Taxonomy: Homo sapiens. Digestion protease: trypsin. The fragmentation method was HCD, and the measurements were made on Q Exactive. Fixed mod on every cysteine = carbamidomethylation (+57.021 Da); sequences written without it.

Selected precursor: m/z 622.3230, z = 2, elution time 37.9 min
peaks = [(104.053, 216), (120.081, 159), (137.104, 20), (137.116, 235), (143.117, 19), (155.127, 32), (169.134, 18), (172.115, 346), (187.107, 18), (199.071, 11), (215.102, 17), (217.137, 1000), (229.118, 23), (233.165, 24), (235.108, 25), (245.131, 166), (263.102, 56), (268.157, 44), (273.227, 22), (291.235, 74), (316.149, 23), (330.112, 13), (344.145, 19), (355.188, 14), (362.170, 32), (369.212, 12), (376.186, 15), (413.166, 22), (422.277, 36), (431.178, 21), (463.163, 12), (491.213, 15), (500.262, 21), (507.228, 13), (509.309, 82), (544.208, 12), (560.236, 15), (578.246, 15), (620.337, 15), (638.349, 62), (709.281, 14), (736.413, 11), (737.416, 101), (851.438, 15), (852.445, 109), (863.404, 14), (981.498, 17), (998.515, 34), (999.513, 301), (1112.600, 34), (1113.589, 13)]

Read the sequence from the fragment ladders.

A precursor at m/z 622.3230 with charge 2+ means a neutral mass of 1242.631 Da.

Here is the y series, read from the C-terminus and starting from water plus a proton (19.018):
y1 155.127: +136.109 = K(+8.01)
y2 291.235: +136.108 = K(+8.01)
y3 422.277: +131.042 = M
y4 509.309: +87.032 = S
y5 638.349: +129.040 = E
y6 737.416: +99.067 = V
y7 852.445: +115.029 = D
y8 999.513: +147.068 = F
y9 1112.600: +113.087 = L/I
Final y -> MH+: 131.04 = M

b ions in order from the N-terminus, measured from a proton (1.007):
b2 245.131: +244.124 = possibly F + P, or L/I + M
b4 507.228: +262.097 = possibly D + F, or M + M

The spectrum matches MIFDVESMK(+8)K(+8), whose calculated mass is 1242.632 Da. Note that the steps do not separate L from I.

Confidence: 0.99
Matched peaks:
Imm-M	104.05
Imm-F	120.08
y1-H2O	137.12
y1	155.13
int(DV-CO)	187.11
int(DV)	215.10
a2	217.14
int(VE)	229.12
int(FD-CO)	235.11
b2	245.13
int(FD)	263.10
int(MK(+8))	268.16
y2-H2O	273.23
y2	291.24
int(VES)	316.15
int(DVE)	344.15
int(SMK(+8))	355.19
int(FDV)	362.17
y6^2	369.21
int(IFD)	376.19
y3	422.28
int(DVES)	431.18
int(FDVE)	491.21
y8^2	500.26
b4	507.23
y4	509.31
y5-H2O	620.34
y5	638.35
y6	737.42
y7	852.45
y8-H2O	981.50
y8	999.51
y9	1112.60